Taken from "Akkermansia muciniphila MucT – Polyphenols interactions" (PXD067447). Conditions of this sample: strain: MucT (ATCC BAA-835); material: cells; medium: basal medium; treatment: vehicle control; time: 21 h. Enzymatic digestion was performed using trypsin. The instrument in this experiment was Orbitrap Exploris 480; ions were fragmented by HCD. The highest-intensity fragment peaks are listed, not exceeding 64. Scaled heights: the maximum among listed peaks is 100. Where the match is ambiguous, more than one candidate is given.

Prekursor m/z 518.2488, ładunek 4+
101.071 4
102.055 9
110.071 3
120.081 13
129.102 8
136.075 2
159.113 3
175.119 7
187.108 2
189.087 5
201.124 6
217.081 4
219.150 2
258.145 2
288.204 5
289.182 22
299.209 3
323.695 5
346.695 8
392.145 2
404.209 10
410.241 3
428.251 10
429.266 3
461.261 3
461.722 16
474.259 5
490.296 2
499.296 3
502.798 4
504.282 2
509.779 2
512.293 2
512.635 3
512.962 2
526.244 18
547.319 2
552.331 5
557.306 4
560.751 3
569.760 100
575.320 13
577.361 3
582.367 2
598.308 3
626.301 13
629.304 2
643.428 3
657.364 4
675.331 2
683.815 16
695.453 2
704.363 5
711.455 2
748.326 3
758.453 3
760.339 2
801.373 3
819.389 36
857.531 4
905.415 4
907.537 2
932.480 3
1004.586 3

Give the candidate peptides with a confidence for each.
KGIEFEDISEDDDVRFR - confident

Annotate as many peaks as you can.
175.119 is y(1), 577.361 is y(4), 289.182 is y(4)++, 346.695 is y(5)++, 404.209 is y(6)++, 461.722 is y(7)++, 526.244 is y(8)++, 569.760 is y(9)++, 626.301 is y(10)++, 683.815 is y(11)++, 299.209 is b(3), 428.251 is b(4), 575.320 is b(5), 704.363 is b(6), 819.389 is b(7), 932.480 is b(8), 461.261 is y(3)-NH3, 905.415 is y(7)-NH3, 560.751 is y(9)-H2O++, 410.241 is b(4)-H2O, 557.306 is b(5)-H2O, 801.373 is b(7)-H2O, 189.087 is int SE-CO, 201.124 is int IS, 217.081 is int SE, 392.145 is int FED, 102.055 is immonium E, 120.081 is immonium F

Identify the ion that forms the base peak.
m/z 569.760 = y(9)++; the last 9 residues (SEDDDVRFR), charge 2+.

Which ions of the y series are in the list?
y1, y4, y5, y6, y7, y8, y9, y10 and y11.

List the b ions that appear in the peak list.
b3, b4, b5, b6, b7 and b8.

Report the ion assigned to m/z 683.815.
The peak at m/z 683.815 comes from y(11)++, that is, the last 11 residues (DISEDDDVRFR), charge 2+.